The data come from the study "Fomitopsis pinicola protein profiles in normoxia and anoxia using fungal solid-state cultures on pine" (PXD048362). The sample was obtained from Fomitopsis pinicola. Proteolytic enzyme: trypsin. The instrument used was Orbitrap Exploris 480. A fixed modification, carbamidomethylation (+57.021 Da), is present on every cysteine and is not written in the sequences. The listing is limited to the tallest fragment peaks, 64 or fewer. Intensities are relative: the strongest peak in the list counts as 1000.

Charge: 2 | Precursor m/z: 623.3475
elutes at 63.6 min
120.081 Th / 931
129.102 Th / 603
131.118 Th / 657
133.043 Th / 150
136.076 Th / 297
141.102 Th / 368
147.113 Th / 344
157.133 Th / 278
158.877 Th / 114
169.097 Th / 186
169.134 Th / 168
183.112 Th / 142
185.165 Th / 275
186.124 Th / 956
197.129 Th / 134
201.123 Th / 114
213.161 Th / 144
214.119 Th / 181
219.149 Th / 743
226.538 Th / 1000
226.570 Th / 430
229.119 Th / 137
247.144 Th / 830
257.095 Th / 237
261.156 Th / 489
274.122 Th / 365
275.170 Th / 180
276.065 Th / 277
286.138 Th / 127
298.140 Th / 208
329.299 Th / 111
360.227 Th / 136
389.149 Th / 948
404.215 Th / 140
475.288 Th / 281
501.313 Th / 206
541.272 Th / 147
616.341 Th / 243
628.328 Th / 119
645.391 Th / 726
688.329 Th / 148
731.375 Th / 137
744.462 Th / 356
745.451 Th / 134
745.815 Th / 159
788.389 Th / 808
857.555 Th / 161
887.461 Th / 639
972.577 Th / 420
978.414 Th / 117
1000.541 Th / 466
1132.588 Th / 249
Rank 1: LCDLVGITINK (secure, 99%)
Mods: only the fixed ones | Cleavages seen: 7 of 10 | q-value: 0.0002 | Order taken from the database: L1-C2, G6-I7, T8-I9
Marked peaks: [(389.149, "b3"), (645.391, "y6"), (129.102, "y1-18"), (261.156, "y2"), (972.577, "y9"), (274.122, "b2"), (744.462, "y7"), (147.113, "y1"), (475.288, "y4"), (133.043, "C(cam) immonium")]
Looks chimeric with: FVIVGDDVAVGR (2+), giving b2 247.144, b3 360.227, y5 501.313, y6 616.341, y8 788.389, y9 887.461, y10 1000.541